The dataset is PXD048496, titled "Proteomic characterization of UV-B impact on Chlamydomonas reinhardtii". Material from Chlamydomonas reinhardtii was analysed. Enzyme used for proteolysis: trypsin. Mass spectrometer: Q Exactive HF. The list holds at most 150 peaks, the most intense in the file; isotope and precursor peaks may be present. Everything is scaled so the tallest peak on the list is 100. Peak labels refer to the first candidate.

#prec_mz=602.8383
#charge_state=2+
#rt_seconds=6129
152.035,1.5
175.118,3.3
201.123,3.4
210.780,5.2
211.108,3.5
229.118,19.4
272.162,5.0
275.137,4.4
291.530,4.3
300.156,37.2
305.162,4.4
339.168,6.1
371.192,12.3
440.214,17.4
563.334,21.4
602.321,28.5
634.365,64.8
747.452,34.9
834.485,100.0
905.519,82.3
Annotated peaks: 175.118 y1+ +R, 563.334 y5+, 634.365 y6+ +A, 747.452 y7+ +L, 834.485 y8+ +S, 905.519 y9+ +A, 229.118 b2+ +(+27.99)-TV, 300.156 b3+ +A, 371.192 b4+ +A, 305.162 y2-NH3+, 211.108 b2-H2O+, 440.214 b5-H2O+, 201.123 a2+, 272.162 a3+
Possible peptides:
1. (+27.99)-TVAASLAAGLFR, 0.90
Precursor mass error: +0.7 ppm; Backbone bonds with an ion: 7 of 11; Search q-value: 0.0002; Neutral mass: 1203.662 Da; Residues the ladder does not order: T1-V2, A8-F11